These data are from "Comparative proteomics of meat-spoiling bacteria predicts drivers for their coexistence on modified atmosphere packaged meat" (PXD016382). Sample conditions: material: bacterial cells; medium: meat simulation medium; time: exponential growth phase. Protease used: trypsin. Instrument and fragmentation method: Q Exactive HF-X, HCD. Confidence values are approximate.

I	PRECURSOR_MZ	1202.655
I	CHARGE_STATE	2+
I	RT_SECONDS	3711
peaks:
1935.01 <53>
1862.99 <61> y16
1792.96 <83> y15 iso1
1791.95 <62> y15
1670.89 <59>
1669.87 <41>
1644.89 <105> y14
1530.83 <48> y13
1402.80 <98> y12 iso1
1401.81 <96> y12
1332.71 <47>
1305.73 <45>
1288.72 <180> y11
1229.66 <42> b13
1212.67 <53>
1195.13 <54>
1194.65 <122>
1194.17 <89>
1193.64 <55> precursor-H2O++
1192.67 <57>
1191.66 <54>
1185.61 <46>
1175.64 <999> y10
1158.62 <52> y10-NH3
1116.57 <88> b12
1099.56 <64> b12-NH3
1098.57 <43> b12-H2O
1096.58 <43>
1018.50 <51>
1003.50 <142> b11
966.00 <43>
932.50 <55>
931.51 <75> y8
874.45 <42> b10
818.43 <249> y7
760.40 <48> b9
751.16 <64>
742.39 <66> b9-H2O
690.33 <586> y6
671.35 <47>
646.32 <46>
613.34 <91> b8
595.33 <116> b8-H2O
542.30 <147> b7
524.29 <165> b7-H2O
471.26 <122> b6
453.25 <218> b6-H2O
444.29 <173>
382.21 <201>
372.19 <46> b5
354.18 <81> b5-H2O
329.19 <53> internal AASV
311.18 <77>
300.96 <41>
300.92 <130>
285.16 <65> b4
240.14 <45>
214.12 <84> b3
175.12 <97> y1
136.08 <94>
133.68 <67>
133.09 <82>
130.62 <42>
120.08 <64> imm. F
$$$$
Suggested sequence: AAAASVAAFNELIPFIKPGMTER, very high, 99%
Formula: C109H174N28O31S; Monoisotopic mass: 2403.2621 Da; Intensity explained: 70%; Cleavages seen: 15 of 22; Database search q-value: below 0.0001; Observed mass: 2403.295 Da; Order not shown by the fragments: P14-F15, P18-E22